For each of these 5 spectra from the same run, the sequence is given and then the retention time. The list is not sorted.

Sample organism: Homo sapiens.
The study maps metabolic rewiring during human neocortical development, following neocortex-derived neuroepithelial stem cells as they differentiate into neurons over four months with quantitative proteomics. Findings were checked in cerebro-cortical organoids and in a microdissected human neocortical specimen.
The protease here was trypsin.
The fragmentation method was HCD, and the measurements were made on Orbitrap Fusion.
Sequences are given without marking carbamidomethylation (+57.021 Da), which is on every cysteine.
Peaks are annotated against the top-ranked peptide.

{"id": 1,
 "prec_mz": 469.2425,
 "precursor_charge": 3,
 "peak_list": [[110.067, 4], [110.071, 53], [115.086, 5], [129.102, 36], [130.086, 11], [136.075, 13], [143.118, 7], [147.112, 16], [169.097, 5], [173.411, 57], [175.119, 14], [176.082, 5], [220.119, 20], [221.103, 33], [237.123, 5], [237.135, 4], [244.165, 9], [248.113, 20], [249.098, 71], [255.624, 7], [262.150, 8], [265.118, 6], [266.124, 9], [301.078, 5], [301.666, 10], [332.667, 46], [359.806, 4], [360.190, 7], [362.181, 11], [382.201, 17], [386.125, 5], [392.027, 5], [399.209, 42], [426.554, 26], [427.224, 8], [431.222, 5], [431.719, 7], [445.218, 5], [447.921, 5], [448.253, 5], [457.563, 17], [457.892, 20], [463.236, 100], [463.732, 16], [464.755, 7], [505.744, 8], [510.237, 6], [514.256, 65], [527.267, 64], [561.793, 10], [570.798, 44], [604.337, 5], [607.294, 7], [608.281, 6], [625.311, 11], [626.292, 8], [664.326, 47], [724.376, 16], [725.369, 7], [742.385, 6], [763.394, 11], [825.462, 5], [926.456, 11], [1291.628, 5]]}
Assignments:
175.12 y1 +R
262.15 y2 +S
399.21 y3 +H
527.27 y4 +Q
664.33 y5 +H
332.67 y5 2+
763.39 y6 +V
382.20 y6 2+
926.46 y7 +Y
463.73 y7 2+
514.26 y8 2+ +T
570.80 y9 2+ +I
426.55 y10 3+ +H
266.12 b2 +QH
742.39 b6
510.24 y4-NH3
255.62 y4-NH3 2+
505.74 y8-NH3 2+
561.79 y9-H2O 2+
248.11 b2-H2O
249.10 b2-NH3
362.18 b3-NH3
625.31 b5-H2O
626.29 b5-NH3
724.38 b6-H2O
431.22 b7-H2O 2+
607.29 b10-H2O 2+
463.24 precursor-H2O 3+
237.12 int TY-CO
237.14 int VH
265.12 int TY
110.07 immonium H
136.08 immonium Y
Leading candidate: QHITYVHQHSR
Match confidence: 99%
Other possibilities: none
tR = 20.4 min

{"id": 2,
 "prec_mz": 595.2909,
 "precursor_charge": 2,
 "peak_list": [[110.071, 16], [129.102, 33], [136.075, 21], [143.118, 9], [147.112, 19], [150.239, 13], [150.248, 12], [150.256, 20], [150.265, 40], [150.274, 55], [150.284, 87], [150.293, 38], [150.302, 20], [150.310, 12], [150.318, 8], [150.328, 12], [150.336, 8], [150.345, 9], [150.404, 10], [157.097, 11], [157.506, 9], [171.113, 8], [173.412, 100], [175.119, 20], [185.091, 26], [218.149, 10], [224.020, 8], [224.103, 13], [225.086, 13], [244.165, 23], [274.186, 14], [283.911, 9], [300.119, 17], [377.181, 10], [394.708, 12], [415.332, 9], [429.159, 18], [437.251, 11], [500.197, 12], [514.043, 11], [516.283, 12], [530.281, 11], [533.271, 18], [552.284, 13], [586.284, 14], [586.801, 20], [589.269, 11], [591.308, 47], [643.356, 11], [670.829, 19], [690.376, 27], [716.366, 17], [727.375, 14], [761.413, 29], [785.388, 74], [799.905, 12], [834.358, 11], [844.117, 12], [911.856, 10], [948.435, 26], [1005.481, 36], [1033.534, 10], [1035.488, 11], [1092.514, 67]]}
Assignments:
175.12 y1 +R
274.19 y2 +V
591.31 y5 +STE
690.38 y6 +V
761.41 y7 +A
1005.48 y9 +DE
1092.51 y10 +S
185.09 b2 +PS
300.12 b3 +D
429.16 b4 +E
500.20 b5 +A
157.10 a2
586.28 precursor-H2O 2+
Leading candidate: PSDEAVSTEVR
Match confidence: 99%
Other possibilities: none
tR = 37.3 min

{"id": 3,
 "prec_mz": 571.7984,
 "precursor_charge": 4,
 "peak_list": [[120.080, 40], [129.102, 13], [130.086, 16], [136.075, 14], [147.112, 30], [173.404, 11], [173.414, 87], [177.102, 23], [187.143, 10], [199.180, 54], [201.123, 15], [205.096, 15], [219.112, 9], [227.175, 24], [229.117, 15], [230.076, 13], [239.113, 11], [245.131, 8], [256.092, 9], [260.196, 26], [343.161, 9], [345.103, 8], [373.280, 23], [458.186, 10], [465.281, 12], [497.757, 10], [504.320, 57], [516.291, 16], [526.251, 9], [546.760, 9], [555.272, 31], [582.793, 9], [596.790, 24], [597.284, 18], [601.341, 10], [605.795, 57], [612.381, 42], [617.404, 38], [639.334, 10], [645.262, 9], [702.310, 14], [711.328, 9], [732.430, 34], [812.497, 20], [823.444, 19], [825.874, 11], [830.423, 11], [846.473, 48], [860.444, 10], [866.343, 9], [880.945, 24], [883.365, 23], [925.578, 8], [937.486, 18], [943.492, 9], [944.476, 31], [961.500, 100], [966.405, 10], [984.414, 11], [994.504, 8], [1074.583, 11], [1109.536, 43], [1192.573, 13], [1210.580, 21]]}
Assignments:
147.11 y1 +K
260.20 y2 +I
373.28 y3 +L
187.14 y3 2+
504.32 y4 +M
617.40 y5 +I
732.43 y6 +D
846.47 y7 +N
961.50 y8 +D
1074.58 y9 +L
227.18 b2 +II
465.28 b4 +TH
823.44 b7 +PNF
937.49 b8 +N
994.50 b9 +G
497.76 b9 2+
1109.54 b10 +N[+0.9840]
555.27 b10 2+
1210.58 b11 +T
605.80 b11 2+
129.10 y1-H2O
130.09 y1-NH3
943.49 y8-H2O
944.48 y8-NH3
546.76 b10-NH3 2+
1192.57 b11-H2O
596.79 b11-H2O 2+
597.28 b11-NH3 2+
825.87 b15-NH3 2+
199.18 a2
201.12 int LD-CO
229.12 int LD
230.08 int DN
239.11 int TH
245.13 int IM
343.16 int LDN
345.10 int DND
458.19 int LDND
645.26 int PNFNGN[+0.9840]
120.08 immonium F
Leading candidate: IITHPNFNGN[+0.9840]TLDNDIMLIK
Match confidence: 90%
Other possibilities: IITHPNFN[+0.9840]GNTLDNDIMLIK 5%
tR = 112.7 min

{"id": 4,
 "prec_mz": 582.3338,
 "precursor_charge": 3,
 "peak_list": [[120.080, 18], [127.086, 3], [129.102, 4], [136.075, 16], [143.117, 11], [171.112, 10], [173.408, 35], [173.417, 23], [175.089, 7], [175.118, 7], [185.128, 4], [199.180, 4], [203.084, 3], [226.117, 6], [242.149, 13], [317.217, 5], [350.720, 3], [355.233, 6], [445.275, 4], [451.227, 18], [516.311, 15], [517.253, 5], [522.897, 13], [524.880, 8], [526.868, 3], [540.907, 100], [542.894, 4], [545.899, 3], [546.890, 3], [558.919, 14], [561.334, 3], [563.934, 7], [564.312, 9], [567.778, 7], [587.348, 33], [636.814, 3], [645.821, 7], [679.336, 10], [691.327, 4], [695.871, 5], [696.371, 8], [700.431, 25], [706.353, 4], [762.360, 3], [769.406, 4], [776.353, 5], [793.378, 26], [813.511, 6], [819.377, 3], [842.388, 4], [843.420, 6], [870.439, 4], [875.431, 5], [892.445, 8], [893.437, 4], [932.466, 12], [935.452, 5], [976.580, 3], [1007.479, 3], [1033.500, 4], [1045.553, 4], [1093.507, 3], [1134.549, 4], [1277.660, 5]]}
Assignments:
317.22 y3 +LGK
445.28 y4 +Q
516.31 y5 +A
587.35 y6 +A
700.43 y7 +L
350.72 y7 2+
813.51 y8 +L
976.58 y9 +Y
1277.66 y12 +N[+0.9840]GE
171.11 b2 +GL
242.15 b3 +A
355.23 b4 +L
769.41 b8
932.47 b9 +Y
1045.55 b10 +L
129.10 y1-H2O
143.12 a2
136.08 immonium Y
Leading candidate: GLALLN[+0.9840]GEYLLAAQLGK
Match confidence: 95%
Other possibilities: none
tR = 124.8 min

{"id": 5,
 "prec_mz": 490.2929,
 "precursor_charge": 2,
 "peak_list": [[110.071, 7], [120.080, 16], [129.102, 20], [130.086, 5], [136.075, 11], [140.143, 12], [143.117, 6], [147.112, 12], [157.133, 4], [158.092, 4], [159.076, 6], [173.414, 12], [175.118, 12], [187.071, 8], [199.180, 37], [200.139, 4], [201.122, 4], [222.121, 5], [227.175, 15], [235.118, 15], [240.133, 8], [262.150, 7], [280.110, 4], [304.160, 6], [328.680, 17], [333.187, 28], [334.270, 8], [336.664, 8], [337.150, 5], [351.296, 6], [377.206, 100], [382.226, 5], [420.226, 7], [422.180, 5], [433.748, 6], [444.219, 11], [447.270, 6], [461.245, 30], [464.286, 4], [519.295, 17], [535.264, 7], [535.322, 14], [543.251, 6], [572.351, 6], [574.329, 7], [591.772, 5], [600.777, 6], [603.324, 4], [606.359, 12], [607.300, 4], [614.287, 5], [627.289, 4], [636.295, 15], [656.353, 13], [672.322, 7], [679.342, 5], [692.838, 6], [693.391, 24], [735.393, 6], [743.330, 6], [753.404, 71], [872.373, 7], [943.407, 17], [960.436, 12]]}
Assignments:
147.11 y1 +K
420.23 y3 +LC
519.30 y4 +V
656.35 y5 +H
328.68 y5 2+
753.40 y6 +P
377.21 y6 2+
433.75 y7 2+ +L
227.18 b2 +LL
129.10 y1-H2O
130.09 y1-NH3
199.18 a2
447.27 int LPHV
607.30 int PHVLC
110.07 immonium H
Leading candidate: LLPHVLCK
Match confidence: 99%
Other possibilities: none
tR = 64.7 min